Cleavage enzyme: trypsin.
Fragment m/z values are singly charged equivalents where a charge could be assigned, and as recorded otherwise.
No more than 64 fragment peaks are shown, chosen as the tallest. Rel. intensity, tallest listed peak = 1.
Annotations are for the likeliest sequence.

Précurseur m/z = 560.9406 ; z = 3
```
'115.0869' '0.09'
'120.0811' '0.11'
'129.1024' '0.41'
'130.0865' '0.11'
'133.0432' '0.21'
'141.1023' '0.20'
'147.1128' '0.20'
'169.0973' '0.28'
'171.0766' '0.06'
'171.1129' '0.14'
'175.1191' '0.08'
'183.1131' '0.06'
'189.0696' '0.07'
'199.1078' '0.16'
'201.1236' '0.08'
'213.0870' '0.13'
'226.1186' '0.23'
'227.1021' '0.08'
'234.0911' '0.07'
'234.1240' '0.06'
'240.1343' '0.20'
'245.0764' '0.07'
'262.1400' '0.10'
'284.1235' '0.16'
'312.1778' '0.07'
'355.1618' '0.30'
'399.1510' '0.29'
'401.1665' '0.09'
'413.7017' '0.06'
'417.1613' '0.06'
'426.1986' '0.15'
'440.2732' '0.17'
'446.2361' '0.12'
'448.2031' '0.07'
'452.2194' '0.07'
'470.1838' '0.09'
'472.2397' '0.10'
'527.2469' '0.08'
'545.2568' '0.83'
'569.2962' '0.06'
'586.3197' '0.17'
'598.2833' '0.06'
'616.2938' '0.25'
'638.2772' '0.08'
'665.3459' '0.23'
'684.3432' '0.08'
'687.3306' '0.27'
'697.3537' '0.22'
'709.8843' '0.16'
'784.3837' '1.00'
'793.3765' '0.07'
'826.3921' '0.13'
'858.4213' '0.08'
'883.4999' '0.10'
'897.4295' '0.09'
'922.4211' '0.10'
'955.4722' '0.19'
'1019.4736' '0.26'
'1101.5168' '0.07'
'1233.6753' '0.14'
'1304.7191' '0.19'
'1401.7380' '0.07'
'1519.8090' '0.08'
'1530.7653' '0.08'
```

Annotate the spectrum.
y1 +K 147.1128, y2 +D 262.1400, y4 +DA 448.2031, y5 +P 545.2568, y6 +A 616.2938, y7 +A 687.3306, y8 +P 784.3837, b4 472.2397, b5 +P 569.2962, b6 +Q 697.3537, b7 +E 826.3921, b7^2 413.7017, b8 +A 897.4295, y1-H2O 129.1024, y1-NH3 130.0865, y5-H2O 527.2469, y6-H2O 598.2833, int APA 240.1343, int APD 284.1235, int EPQ 355.1618, int PDAD 399.1510, int PQEA 426.1986

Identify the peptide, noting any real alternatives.
VKDEPQEAPAAPDADK
Probability correct: 99%

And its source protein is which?
SWI/SNF complex subunit SMARCC2 isoform X1 (LOC118278285, A0A9R0ESI7, Spodoptera frugiperda), residues 770 to 785; it is shared, with other genes numbering 1.

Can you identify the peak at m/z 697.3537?
mz=697.3537; ion=b6; description=the first 6 residues (VKDEPQ), charge 1+

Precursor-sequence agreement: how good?
The expected m/z is 560.9407, making the error -0.2 ppm.